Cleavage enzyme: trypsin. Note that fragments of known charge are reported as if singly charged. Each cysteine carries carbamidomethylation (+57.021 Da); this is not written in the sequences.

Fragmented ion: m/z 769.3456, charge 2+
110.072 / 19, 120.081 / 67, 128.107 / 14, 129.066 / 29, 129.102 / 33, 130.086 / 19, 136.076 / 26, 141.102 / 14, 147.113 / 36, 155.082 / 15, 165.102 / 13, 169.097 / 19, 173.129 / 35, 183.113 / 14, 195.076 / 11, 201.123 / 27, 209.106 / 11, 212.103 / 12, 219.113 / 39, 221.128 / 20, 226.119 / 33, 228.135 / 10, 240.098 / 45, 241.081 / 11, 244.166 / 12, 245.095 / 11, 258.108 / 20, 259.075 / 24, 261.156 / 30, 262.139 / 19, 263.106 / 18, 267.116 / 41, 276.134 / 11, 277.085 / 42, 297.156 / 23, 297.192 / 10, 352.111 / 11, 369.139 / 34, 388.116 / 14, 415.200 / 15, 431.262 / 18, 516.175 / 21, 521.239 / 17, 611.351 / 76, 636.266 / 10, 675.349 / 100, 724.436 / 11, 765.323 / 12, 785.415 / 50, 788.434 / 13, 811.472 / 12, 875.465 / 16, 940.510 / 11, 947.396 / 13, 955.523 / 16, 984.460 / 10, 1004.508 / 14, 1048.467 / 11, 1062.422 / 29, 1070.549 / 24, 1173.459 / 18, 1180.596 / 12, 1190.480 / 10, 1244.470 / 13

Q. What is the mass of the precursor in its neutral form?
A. First m/z − 1.00728, then × 2: 1536.677 Da.

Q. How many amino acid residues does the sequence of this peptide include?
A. The peptide has 13 residues.

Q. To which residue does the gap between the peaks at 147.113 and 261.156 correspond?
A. With a residue mass of 114.043, asparagine (N) matches the gap of 114.043.

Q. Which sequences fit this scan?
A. EQEM[Oxidation]ESLPM[Oxidation]GLNK
Est. probability: 99%
Competing matches: n/a

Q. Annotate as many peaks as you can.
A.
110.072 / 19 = ?, 120.081 / 67 = ?, 128.107 / 14 = ?, 129.066 / 29 = ?, 129.102 / 33 = y1-H2O, 130.086 / 19 = y1-NH3, 136.076 / 26 = ?, 141.102 / 14 = ?, 147.113 / 36 = y1, 155.082 / 15 = ?, 165.102 / 13 = ?, 169.097 / 19 = ?, 173.129 / 35 = ?, 183.113 / 14 = ?, 195.076 / 11 = ?, 201.123 / 27 = ?, 209.106 / 11 = ?, 212.103 / 12 = ?, 219.113 / 39 = ?, 221.128 / 20 = ?, 226.119 / 33 = ?, 228.135 / 10 = ?, 240.098 / 45 = b2-H2O, 241.081 / 11 = b2-NH3, 244.166 / 12 = ?, 245.095 / 11 = ?, 258.108 / 20 = b2, 259.075 / 24 = ?, 261.156 / 30 = y2, 262.139 / 19 = ?, 263.106 / 18 = ?, 267.116 / 41 = ?, 276.134 / 11 = ?, 277.085 / 42 = ?, 297.156 / 23 = ?, 297.192 / 10 = ?, 352.111 / 11 = ?, 369.139 / 34 = b3-H2O, 388.116 / 14 = ?, 415.200 / 15 = internal LPM[Oxidation]G, 431.262 / 18 = y4, 516.175 / 21 = b4-H2O, 521.239 / 17 = ?, 611.351 / 76 = y6-CH4SO, 636.266 / 10 = ?, 675.349 / 100 = y6, 724.436 / 11 = y7-CH4SO, 765.323 / 12 = ?, 785.415 / 50 = ?, 788.434 / 13 = y7, 811.472 / 12 = y8-CH4SO, 875.465 / 16 = y8, 940.510 / 11 = y9-CH4SO, 947.396 / 13 = ?, 955.523 / 16 = ?, 984.460 / 10 = ?, 1004.508 / 14 = y9, 1048.467 / 11 = ?, 1062.422 / 29 = ?, 1070.549 / 24 = ?, 1173.459 / 18 = ?, 1180.596 / 12 = ?, 1190.480 / 10 = ?, 1244.470 / 13 = ?

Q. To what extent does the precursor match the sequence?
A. Compared with the calculated m/z (769.3473), the error amounts to -2.2 ppm.

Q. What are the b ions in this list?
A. b2.

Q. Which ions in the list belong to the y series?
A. y1, y2, y4, y6, y7, y8 and y9.

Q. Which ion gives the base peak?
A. The peak at m/z 675.349 belongs to y6, i.e. the last 6 residues (PMGLNK), charge 1+.